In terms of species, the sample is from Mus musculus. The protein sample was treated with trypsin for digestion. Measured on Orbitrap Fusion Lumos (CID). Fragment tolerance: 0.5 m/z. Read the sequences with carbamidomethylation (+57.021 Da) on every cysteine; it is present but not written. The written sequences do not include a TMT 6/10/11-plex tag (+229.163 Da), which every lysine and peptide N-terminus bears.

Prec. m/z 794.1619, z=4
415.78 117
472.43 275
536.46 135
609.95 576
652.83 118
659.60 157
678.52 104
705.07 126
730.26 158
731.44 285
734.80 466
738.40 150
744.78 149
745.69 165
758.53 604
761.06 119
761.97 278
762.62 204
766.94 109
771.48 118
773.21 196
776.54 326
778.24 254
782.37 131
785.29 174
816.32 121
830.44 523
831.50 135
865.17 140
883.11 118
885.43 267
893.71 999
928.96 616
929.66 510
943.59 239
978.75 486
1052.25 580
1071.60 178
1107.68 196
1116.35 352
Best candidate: EDEQVIQFVAGEEDLKPQHSNFR, good, 90%
Mods: only the fixed ones; Chemical formula: C134[13C]8H219N35[15N]2O45; Intensity explained: 56%; Protein: Programmed cell death 1 ligand 1 (Cd274, Q9EP73); Taxon: Mus musculus; Precursor neutral mass: 3172.618 Da; Order not shown by the fragments: E1-Q4, E12-D14, L15-K16, P17-R23
Fragment matches: b6++ = 472.43, b7++ = 536.46, b8++ = 609.95, y15+++ = 652.83, y9++ = 678.52, b4+ = 731.44, y18+++ = 782.37, b5+ = 830.44, b5+ isotope = 831.50, y12++ = 865.17, y7+ = 885.43, y13++ = 893.71, y14++ = 928.96, b6+ = 943.59, y15++ = 978.75, y16++ = 1052.25, b7+ = 1071.60, y17++ = 1116.35